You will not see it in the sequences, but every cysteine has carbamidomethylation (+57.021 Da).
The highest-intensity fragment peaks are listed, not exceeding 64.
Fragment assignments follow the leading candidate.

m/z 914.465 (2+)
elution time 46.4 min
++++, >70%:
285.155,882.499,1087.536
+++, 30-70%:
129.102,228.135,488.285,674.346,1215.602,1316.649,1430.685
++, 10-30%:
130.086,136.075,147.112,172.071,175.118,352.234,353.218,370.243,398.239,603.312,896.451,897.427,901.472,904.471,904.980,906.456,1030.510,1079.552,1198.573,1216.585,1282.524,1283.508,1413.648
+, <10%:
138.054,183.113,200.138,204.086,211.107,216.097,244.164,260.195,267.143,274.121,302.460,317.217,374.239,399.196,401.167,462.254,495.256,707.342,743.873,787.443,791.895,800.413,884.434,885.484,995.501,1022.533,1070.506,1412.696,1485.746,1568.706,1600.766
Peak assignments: y1 = 147.112, y2 = 260.195, y3 = 317.217, y4 = 374.239, y5 = 488.285, y6 = 603.312, y7 = 674.346, y8 = 787.443, y9 = 901.472, y10 = 1030.510, y11 = 1087.536, y12 = 1215.602, y13 = 1316.649, y14 = 1430.685, y16 = 1600.766, b2 = 228.135, b3 = 285.155, b4 = 398.239, b16 = 1568.706, y1-H2O = 129.102, y1-NH3 = 130.086, y9-NH3 = 884.434, y11-NH3 = 1070.506, y12-NH3 = 1198.573, y14-H2O = 1412.696, y14-NH3 = 1413.648, y14-NH3++ = 707.342, y16-H2O++ = 791.895, b2-NH3 = 211.107, b3-H2O = 267.143, b5-NH3 = 495.256, a2 = 200.138, a4 = 370.243, int. NG = 172.071, int. NT = 216.097, int. NGIN = 399.196
Top candidate: INGINTQGENIADNGGIK
Chance of being right: 0.50
Alternative assignments: LNGINTQGENIADNGGIK, probability 0.50
Leucine and isoleucine cannot be told apart here.

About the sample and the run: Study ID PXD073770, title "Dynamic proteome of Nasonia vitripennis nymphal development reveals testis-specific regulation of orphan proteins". Derived from Nasonia vitripennis. The digest was prepared with trypsin. What were the spectra measured on? Q Exactive HF.